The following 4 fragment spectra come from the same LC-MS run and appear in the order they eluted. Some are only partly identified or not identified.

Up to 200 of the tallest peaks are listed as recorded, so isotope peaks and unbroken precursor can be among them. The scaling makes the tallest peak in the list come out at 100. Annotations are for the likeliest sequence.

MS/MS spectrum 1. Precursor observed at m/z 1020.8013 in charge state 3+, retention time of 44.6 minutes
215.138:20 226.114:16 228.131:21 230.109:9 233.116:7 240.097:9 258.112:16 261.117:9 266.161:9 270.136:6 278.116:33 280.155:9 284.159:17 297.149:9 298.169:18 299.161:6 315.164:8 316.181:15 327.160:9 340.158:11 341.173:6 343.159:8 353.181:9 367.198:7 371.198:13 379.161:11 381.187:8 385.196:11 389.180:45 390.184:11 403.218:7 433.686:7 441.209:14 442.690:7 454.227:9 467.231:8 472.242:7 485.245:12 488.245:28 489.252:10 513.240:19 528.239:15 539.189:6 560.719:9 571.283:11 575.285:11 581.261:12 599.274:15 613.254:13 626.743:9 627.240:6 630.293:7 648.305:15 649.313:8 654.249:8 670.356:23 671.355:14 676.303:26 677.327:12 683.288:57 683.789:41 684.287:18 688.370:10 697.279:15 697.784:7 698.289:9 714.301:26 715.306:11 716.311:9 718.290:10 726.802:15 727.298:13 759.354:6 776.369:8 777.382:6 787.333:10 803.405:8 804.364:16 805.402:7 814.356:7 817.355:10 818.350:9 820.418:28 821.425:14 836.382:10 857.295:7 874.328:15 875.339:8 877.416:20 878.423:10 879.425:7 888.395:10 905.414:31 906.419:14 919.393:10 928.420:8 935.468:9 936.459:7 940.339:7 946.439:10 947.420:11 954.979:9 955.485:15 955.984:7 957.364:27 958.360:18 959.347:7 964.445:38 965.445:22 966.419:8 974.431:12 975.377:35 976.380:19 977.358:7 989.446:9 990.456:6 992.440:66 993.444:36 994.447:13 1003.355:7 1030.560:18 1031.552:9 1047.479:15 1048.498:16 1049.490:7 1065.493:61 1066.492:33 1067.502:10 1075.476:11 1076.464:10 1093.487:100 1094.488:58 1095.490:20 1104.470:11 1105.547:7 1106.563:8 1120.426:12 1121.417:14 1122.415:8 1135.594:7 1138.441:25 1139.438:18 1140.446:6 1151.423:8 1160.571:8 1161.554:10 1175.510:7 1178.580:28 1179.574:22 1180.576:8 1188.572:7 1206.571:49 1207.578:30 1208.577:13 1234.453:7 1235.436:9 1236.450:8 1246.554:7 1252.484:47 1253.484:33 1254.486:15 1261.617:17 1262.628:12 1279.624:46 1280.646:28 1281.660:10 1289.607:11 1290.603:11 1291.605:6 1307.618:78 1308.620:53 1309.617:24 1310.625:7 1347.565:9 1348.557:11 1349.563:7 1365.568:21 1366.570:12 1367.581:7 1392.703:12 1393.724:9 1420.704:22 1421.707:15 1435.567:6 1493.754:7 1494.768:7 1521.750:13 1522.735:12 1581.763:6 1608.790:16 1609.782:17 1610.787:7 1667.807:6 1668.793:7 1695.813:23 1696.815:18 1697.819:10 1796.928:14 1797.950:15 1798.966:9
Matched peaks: [(215.138, "int(TL)"), (315.164, "int(NLS)"), (340.158, "int(PQN)"), (379.161, "int(TYN)"), (381.187, "y3-H2O"), (403.218, "int(STLT)"), (441.209, "b4"), (513.240, "y4"), (528.239, "b5"), (539.189, "int(C[Carbamidomethyl]TYN)"), (571.283, "a6"), (581.261, "b6-H2O"), (599.274, "b6"), (613.254, "int(PQNSAD)"), (676.303, "y5"), (697.279, "b7-NH3"), (698.289, "b7-NH3 M+1"), (714.301, "b7"), (715.306, "b7 M+1"), (716.311, "b7 M+2"), (787.333, "y6-NH3"), (804.364, "y6"), (874.328, "b8"), (875.339, "b8 M+1"), (905.414, "y7"), (906.419, "y7 M+1"), (957.364, "b9-H2O"), (958.360, "b9-H2O M+1"), (974.431, "y8-H2O"), (975.377, "b9"), (976.380, "b9 M+1"), (992.440, "y8"), (993.444, "y8 M+1"), (994.447, "y8 M+2"), (1075.476, "y9-H2O"), (1076.464, "y9-NH3"), (1093.487, "y9"), (1094.488, "y9 M+1"), (1095.490, "y9 M+2"), (1120.426, "b10-H2O"), (1121.417, "b10-NH3"), (1122.415, "b10-NH3 M+1"), (1138.441, "b10"), (1139.438, "b10 M+1"), (1140.446, "b10 M+2"), (1206.571, "y10"), (1207.578, "y10 M+1"), (1208.577, "y10 M+2"), (1252.484, "b11"), (1253.484, "b11 M+1"), (1254.486, "b11 M+2"), (1289.607, "y11-H2O"), (1290.603, "y11-NH3"), (1291.605, "y11-NH3 M+1"), (1307.618, "y11"), (1308.620, "y11 M+1"), (1309.617, "y11 M+2"), (1310.625, "y11 M+3"), (1347.565, "b12-H2O"), (1348.557, "b12-H2O M+1"), (1349.563, "b12-H2O M+2"), (1365.568, "b12"), (1366.570, "b12 M+1"), (1367.581, "b12 M+2"), (1420.704, "y12"), (1421.707, "y12 M+1"), (1435.567, "b13-NH3"), (1521.750, "y13"), (1608.790, "y14"), (1609.782, "y14 M+1"), (1610.787, "y14 M+2"), (1695.813, "y15"), (1696.815, "y15 M+1"), (1697.819, "y15 M+2")]
Sequence: TPQNSADC[Carbamidomethyl]TYNLSSTLTLTSTQYNSHK[Formyl] 0.75; or TPQNSADC[Carbamidomethyl]TYNLSSTLTLTSTQYNS[Formyl]HK 0.15
These differ only in where the modification sits.
Precursor neutral mass: 3059.382 Da

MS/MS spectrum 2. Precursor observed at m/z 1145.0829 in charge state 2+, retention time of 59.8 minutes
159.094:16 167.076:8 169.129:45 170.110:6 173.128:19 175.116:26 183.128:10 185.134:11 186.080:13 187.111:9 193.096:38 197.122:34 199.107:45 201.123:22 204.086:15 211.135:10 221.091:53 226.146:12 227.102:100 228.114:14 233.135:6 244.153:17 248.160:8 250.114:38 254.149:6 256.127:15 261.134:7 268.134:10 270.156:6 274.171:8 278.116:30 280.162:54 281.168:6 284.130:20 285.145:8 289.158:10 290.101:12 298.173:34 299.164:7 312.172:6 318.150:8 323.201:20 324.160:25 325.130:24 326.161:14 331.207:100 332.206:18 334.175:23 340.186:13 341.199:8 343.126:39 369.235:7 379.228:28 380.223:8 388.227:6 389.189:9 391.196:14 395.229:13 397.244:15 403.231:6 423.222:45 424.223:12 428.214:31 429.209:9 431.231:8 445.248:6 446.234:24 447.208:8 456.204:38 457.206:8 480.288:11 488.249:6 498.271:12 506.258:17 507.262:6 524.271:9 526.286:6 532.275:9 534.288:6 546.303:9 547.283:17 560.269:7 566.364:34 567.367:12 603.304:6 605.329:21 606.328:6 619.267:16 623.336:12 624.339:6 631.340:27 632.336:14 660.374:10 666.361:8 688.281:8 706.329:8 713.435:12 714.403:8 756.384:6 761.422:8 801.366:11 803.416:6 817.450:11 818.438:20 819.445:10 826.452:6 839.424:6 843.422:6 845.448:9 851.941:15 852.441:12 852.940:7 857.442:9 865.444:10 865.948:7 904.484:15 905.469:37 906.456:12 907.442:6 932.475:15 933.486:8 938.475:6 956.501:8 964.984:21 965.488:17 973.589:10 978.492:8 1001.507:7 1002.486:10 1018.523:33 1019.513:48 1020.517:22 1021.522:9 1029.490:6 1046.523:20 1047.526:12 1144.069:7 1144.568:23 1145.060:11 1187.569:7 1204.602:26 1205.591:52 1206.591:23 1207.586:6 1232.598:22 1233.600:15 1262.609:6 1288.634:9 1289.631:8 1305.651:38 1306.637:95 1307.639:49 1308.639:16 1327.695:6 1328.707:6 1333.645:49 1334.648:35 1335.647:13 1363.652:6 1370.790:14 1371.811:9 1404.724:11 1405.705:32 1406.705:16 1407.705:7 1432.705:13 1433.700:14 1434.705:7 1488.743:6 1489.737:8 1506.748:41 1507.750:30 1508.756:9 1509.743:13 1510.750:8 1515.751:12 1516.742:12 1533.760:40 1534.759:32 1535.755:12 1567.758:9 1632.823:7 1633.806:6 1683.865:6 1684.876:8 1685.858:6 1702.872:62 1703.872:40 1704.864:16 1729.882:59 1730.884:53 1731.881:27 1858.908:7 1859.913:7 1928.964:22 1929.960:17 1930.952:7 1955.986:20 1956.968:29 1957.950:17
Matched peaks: [(159.094, "imm(W)"), (175.116, "y1"), (193.096, "a2"), (221.091, "b2"), (331.207, "y3"), (334.175, "b3"), (340.186, "int(LPE)"), (403.231, "a4"), (423.222, "int(PEPV)"), (424.223, "int(PEPV) M+1"), (431.231, "b4"), (445.248, "y4"), (526.286, "int(PVT[Formyl]VT)"), (532.275, "a5"), (546.303, "y5"), (560.269, "b5"), (756.384, "b7"), (817.450, "y8"), (865.444, "y16^2"), (865.948, "y16^2 M+1"), (904.484, "y9"), (978.492, "y18^2"), (1018.523, "y10"), (1187.569, "y11-NH3"), (1204.602, "y11"), (1288.634, "y12-NH3"), (1289.631, "y12-NH3 M+1"), (1305.651, "y12"), (1404.724, "y13"), (1515.751, "y14-H2O"), (1516.742, "y14-H2O M+1"), (1533.760, "y14"), (1534.759, "y14 M+1"), (1535.755, "y14 M+2"), (1632.823, "y15"), (1729.882, "y16"), (1730.884, "y16 M+1"), (1731.881, "y16 M+2"), (1858.908, "y17"), (1859.913, "y17 M+1"), (1955.986, "y18")]
Sequence: GYLPEPVT[Formyl]VTWNSGTLTNGVR 0.30; or GYLPEPVTVTWNS[Formyl]GTLTNGVR 0.25; or GYLPEPVTVT[Formyl]WNSGTLTNGVR 0.15; or GYLPEPVTVTWNSGT[Formyl]LTNGVR 0.05
These differ only in where the modification sits.
Precursor neutral mass: 2288.151 Da

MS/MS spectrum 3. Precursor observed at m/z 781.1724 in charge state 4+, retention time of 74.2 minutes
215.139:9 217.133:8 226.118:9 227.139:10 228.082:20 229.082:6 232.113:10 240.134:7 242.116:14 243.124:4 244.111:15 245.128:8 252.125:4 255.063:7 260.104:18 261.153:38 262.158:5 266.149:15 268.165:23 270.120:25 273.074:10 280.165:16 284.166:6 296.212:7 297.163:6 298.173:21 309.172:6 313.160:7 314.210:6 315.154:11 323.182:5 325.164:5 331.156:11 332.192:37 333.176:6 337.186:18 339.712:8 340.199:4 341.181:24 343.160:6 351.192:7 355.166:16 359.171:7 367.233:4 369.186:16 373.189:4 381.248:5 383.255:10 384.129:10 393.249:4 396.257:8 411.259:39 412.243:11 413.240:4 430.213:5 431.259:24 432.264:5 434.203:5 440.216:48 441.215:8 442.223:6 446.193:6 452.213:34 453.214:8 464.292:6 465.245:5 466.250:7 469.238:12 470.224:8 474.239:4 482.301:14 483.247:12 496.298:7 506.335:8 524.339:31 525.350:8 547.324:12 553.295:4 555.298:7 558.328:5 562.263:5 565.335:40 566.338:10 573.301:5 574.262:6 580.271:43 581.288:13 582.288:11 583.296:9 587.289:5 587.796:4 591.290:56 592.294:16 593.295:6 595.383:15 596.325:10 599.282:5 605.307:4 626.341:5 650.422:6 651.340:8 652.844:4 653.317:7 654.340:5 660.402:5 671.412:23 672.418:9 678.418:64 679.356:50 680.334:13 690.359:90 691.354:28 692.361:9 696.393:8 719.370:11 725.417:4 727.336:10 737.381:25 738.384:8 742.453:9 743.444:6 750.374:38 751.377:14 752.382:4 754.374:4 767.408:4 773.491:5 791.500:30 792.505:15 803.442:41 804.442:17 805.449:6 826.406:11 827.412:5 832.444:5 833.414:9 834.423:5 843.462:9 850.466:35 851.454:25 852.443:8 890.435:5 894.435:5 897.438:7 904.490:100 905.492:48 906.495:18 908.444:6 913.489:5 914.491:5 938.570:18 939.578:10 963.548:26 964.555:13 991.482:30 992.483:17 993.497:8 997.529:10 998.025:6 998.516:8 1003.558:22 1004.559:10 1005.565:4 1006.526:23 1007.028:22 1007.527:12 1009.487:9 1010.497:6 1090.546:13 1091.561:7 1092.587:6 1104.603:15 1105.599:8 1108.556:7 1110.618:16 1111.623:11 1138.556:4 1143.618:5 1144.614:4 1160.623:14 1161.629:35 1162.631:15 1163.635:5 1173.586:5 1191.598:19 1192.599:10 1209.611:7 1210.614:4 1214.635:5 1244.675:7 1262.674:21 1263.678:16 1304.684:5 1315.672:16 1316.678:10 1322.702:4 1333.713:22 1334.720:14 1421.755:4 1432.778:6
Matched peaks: [(240.134, "int(PAA)"), (242.116, "a2"), (261.153, "y2"), (262.158, "y2 M+1"), (266.149, "int(PPA)"), (268.165, "int(PVA)"), (280.165, "int(PTV-H2O)"), (298.173, "int(PTV)"), (332.192, "y3"), (337.186, "int(PPAA)"), (341.181, "a3"), (343.160, "int(DQV)"), (359.171, "int(VC[Carbamidomethyl]V)"), (373.189, "int(IVC[Carbamidomethyl])"), (411.259, "int(PTVL)"), (430.213, "int(VC[Carbamidomethyl]VA)"), (431.259, "y4"), (432.264, "y4 M+1"), (440.216, "b4"), (452.213, "int(PPAAD)"), (453.214, "int(PPAAD) M+1"), (474.239, "int(TIVC[Carbamidomethyl])"), (565.335, "int(PVAPTV)"), (566.338, "int(PVAPTV) M+1"), (574.262, "y5-NH3"), (580.271, "int(PPAADQ)"), (582.288, "int(PAADQV)"), (583.296, "int(PAADQV) M+1"), (591.290, "y5"), (592.294, "y5 M+1"), (593.295, "y5 M+2"), (671.412, "int(PTVLIF)"), (672.418, "int(PTVLIF) M+1"), (690.359, "y6"), (719.370, "b7-H2O"), (737.381, "b7"), (738.384, "b7 M+1"), (803.442, "y7"), (804.442, "y7 M+1"), (805.449, "y7 M+2"), (850.466, "b8"), (904.490, "y8"), (905.492, "y8 M+1"), (906.495, "y8 M+2"), (963.548, "b9"), (964.555, "b9 M+1"), (997.529, "y20-H2O^2"), (998.025, "y20-H2O^2 M+1"), (1003.558, "y9"), (1004.559, "y9 M+1"), (1005.565, "y9 M+2"), (1006.526, "y20^2"), (1007.028, "y20^2 M+1"), (1007.527, "y20^2 M+2"), (1104.603, "y10"), (1105.599, "y10 M+1"), (1110.618, "b10"), (1111.623, "b10 M+1"), (1143.618, "y11-H2O"), (1144.614, "y11-H2O M+1"), (1161.629, "y11"), (1162.631, "y11 M+1"), (1163.635, "y11 M+2"), (1262.674, "y12"), (1263.678, "y12 M+1"), (1333.713, "y13"), (1334.720, "y13 M+1"), (1432.778, "y14")]
Sequence: D[Carbamidomethyl]PVAPTVLIFPPAADQVATGTVTIVC[Carbamidomethyl]VANK 0.40; or [Carbamidomethyl]-DPVAPTVLIFPPAADQVATGTVTIVC[Carbamidomethyl]VANK 0.25
These differ only in where the modification sits.
Precursor neutral mass: 3120.660 Da

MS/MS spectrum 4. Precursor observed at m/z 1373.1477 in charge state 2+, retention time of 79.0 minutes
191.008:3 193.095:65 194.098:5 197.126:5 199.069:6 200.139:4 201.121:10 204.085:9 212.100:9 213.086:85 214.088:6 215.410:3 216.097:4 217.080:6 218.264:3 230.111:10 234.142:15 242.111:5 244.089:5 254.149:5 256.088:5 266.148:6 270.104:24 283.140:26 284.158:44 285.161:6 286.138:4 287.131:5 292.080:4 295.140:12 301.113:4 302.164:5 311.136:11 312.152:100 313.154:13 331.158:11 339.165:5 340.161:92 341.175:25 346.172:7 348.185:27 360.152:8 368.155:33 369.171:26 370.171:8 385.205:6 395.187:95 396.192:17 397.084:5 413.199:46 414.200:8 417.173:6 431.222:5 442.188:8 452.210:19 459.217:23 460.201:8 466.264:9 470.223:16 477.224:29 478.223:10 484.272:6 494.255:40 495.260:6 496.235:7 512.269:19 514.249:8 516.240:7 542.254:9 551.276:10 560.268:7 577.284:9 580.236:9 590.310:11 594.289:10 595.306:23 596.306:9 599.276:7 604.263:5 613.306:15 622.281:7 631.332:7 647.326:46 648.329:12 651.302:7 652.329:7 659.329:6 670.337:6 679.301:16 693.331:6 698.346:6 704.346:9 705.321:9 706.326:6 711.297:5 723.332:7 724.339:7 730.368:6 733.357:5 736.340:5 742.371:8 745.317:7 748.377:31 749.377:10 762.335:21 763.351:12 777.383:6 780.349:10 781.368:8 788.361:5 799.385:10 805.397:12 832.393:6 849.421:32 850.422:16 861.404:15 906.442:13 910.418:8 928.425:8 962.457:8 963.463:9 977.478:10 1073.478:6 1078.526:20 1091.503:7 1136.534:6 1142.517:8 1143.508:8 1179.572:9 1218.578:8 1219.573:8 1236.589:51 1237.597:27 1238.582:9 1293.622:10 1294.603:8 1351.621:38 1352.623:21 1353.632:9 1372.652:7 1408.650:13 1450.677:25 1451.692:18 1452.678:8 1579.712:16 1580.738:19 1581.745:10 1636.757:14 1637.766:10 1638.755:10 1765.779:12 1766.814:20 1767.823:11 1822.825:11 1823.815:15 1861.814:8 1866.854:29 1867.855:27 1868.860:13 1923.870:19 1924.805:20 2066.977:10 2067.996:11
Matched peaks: [(193.095, "a1"), (194.098, "a1 M+1"), (234.142, "y2"), (312.152, "int(PDV)"), (313.154, "int(PDV) M+1"), (331.158, "y3-NH3"), (340.161, "a2"), (348.185, "y3"), (360.152, "int(FPD)"), (368.155, "b2"), (413.199, "int(PDVT)"), (414.200, "int(PDVT) M+1"), (417.173, "int(TWE)"), (459.217, "y4-H2O"), (460.201, "y4-NH3"), (477.224, "y4"), (478.223, "y4 M+1"), (512.269, "int(PDVTV)"), (516.240, "int(VTWE)"), (580.236, "b4"), (590.310, "y5"), (647.326, "y6"), (648.329, "y6 M+1"), (651.302, "a5"), (679.301, "b5"), (730.368, "y7-H2O"), (748.377, "y7"), (749.377, "y7 M+1"), (762.335, "b6-H2O"), (780.349, "b6"), (781.368, "y15-H2O^2"), (832.393, "y8-NH3"), (849.421, "y8"), (850.422, "y8 M+1"), (861.404, "b7-H2O"), (962.457, "b8-H2O"), (963.463, "b8-H2O M+1"), (977.478, "y9"), (1078.526, "y10"), (1179.572, "y11"), (1218.578, "y12-H2O"), (1219.573, "y12-NH3"), (1236.589, "y12"), (1237.597, "y12 M+1"), (1351.621, "y13"), (1352.623, "y13 M+1"), (1353.632, "y13 M+2"), (1450.677, "y14"), (1451.692, "y14 M+1"), (1579.712, "y15"), (1866.854, "y17"), (1867.855, "y17 M+1"), (1868.860, "y17 M+2"), (2066.977, "y19"), (2067.996, "y19 M+1")]
Sequence: [Carbamidomethyl]-YFPDVTVTWEVDGTTQTTGIENSK 0.55; or YFPD[Carbamidomethyl]VTVTWEVDGTTQTTGIENSK 0.20
These differ only in where the modification sits.
Precursor neutral mass: 2744.281 Da

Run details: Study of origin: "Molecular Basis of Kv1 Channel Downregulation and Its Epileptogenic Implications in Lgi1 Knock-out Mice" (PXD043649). The sample comes from Mus musculus. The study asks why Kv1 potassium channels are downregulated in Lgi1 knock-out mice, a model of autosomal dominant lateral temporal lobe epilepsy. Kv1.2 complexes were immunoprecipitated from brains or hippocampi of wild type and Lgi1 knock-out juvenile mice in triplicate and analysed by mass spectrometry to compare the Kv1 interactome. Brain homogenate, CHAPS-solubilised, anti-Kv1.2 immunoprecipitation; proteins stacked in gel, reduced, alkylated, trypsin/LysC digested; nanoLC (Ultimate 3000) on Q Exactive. Sample conditions: extract: anti-Kv1.2 immunoprecipitate (CHAPS-solubilised). The peptides result from digestion with trypsin. The experiment used Q Exactive as its mass spectrometer.